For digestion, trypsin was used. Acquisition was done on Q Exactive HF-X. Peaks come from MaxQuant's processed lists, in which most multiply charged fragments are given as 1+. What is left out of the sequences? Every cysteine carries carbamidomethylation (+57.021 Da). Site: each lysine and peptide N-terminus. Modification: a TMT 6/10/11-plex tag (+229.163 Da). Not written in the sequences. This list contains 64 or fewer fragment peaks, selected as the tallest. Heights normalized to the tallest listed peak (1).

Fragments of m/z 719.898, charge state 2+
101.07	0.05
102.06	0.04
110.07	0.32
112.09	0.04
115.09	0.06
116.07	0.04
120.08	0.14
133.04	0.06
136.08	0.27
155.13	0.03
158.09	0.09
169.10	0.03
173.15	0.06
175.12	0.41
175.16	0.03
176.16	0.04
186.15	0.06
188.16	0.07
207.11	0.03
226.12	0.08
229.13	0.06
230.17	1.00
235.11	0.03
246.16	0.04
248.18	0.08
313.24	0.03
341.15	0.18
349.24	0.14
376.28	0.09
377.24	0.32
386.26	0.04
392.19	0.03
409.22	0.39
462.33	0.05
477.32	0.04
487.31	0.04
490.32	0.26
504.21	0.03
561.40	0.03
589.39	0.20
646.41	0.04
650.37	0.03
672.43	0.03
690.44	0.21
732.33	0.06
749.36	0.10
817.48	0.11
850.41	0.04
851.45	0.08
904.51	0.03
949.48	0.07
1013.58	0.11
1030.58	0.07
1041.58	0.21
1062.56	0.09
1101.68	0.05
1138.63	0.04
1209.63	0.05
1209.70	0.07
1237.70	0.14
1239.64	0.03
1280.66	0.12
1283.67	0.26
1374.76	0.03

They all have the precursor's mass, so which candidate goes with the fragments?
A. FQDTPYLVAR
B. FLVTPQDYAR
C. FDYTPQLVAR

Choice B, FLVTPQDYAR.

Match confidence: high, 99%
Ions assigned: 230.17 cleaved tag; 175.12 y1; 409.22 y3; 377.24 b1; 136.08 imm(Y); 490.32 b2; 690.44 b4; 589.39 b3; 341.15 internal-PQD; 120.08 imm(F); 349.24 a1; 749.36 y6; 158.09 y1-NH3; 1062.56 y9; 226.12 internal-PQ; 1030.58 b7; 949.48 y8; 229.13 y2-NH3; 732.33 y6-NH3; 462.33 a2; 101.07 imm(Q); 850.41 y7; 246.16 y2; 112.09 imm(R-NH3); 392.19 y3-NH3; 207.11 internal-YA-CO; 235.11 internal-YA; 561.40 a3; 504.21 internal-PQDY; 672.43 b4-H2O